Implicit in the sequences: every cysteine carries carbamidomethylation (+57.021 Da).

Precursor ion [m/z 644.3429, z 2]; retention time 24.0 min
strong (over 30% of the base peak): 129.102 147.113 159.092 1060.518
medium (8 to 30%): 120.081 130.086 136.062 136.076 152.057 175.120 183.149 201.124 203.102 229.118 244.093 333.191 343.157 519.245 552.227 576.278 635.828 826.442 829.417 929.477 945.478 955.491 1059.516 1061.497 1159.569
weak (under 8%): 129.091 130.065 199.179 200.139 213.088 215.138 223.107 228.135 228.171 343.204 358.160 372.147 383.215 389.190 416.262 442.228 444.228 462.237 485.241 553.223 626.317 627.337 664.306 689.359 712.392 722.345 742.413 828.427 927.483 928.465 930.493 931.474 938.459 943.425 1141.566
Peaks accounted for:
147.113	y1+ +K
333.191	y2+ +W
462.237	y3+ +E
576.278	y4+ +N
689.359	y5+ +I
945.478	y7+ +QQ
1060.518	y8+ +D
1159.569	y9+ +V
228.171	b2+ +KV
343.204	b3+ +D
712.392	b6+ +QQI
826.442	b7+ +N
955.491	b8+ +E
1141.566	b9+ +W
129.102	y1-H2O+
130.086	y1-NH3+
444.228	y3-H2O+
927.483	y7-H2O+
928.465	y7-NH3+
938.459	b8-NH3+
635.828	parent-NH3++
159.092	Imm-W
Likeliest peptide: KVDQQINEWK, probability 99%
Modified residues: none
Elemental formula: C57H90N16O18
Calculated monoisotopic mass: 1286.6619 Da
Bond coverage: 8 of 9
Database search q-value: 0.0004
Observed mass: 1286.671 Da
Residues whose order the peaks leave open: none

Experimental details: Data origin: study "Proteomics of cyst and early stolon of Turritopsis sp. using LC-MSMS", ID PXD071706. Peptides were produced with trypsin as the protease. Acquisition details: instrument LTQ Orbitrap, fragmentation HCD.